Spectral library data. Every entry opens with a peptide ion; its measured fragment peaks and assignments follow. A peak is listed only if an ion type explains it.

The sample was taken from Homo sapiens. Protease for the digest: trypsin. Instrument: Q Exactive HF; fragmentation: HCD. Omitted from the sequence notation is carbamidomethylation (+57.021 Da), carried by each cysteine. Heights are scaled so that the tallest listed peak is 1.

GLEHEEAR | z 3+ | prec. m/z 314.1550
84.045|0.09 [imm E-18]; 86.097|1.00 [imm L/I]; 102.055|0.05 [imm E]; 110.072|0.33 [imm H]; 112.087|0.05 [imm R-17];
143.118|0.16 [a2]; 175.119|0.21 [y1]; 246.155|0.05 [y2]; 321.153|0.06 [y5^2+]; 376.671|0.10 [y6-18^2+];
437.215|0.04 [b4]; 504.241|0.08 [y4]
Conf.: 95%

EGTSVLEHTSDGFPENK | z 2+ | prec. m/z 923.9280
129.102|0.30 [y1-18]; 130.086|0.10 [y1-17]; 147.114|0.12 [y1]; 227.103|0.15 [int PE]; 244.129|0.09 [y2-17];
261.156|0.41 [y2]; 341.146|0.16 [int PEN]; 357.141|0.14 [b4-18]; 438.198|0.12 [y8-18^2+]; 456.211|0.20 [b5-18];
470.226|0.17 [y4-17]; 474.219|0.07 [b5]; 487.252|1.00 [y4]; 691.344|0.28 [y6]; 806.360|0.08 [y7];
853.411|0.15 [b8]; 859.399|0.08 [y16^2+]; 893.398|0.21 [y8]; 914.923|0.33 [parent-18^2+]; 915.424|0.51 [parent-17^2+];
954.440|0.11 [b9]; 994.447|0.27 [y9]; 1114.487|0.08 [y10-17]; 1131.508|0.39 [y10]; 1156.513|0.17 [b11];
1195.520|0.10 [b12-18]; 1213.532|0.11 [b12]; 1242.545|0.09 [y11-18]; 1260.562|0.26 [y11]; 1332.608|0.18 [a13];
1342.591|0.20 [b13-18]; 1360.608|0.45 [b13]; 1373.642|0.34 [y12]
Conf.: 99%